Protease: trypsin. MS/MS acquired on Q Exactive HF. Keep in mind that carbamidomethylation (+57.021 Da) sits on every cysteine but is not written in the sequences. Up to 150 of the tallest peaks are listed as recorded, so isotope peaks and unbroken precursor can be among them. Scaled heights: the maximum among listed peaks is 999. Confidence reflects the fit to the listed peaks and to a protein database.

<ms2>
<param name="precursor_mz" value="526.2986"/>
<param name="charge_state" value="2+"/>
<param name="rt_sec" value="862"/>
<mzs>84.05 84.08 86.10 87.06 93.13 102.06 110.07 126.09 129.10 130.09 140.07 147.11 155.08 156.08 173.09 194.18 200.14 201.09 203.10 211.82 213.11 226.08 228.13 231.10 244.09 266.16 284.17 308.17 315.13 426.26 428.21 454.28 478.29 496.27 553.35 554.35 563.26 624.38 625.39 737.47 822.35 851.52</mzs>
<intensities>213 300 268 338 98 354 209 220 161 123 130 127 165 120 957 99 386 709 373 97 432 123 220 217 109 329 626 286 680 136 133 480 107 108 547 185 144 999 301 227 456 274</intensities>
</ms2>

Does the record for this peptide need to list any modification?
Yes; acetylation on K7.

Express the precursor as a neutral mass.
Using (m/z − 1.00728) × 2, the mass is 1050.583 Da.

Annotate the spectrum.
y1 at 147.11, y2 at 284.17, y3 at 454.28, y4 at 553.35, y5 at 624.38, y6 at 737.47, y7 at 851.52, y7++ at 426.26, b2 at 201.09, b3 at 315.13, b4 at 428.21, y1-H2O at 129.10, y1-NH3 at 130.09, y2-H2O at 266.16, a2 at 173.09, internal-NL-CO at 200.14, internal-EN-H2O at 226.08, internal-NL at 228.13, internal-EN at 244.09, internal-K[+42.0106]H at 308.17, immonium E-H2O at 84.05, immonium K-NH3 at 84.08, immonium L/I at 86.10, immonium N at 87.06, immonium E at 102.06, immonium H at 110.07, immonium K(ac)-NH3 at 126.09, y4 iso1 at 554.35, y5 iso1 at 625.39

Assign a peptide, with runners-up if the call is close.
AENLAVK[+42.0106]HK
P(correct): 0.99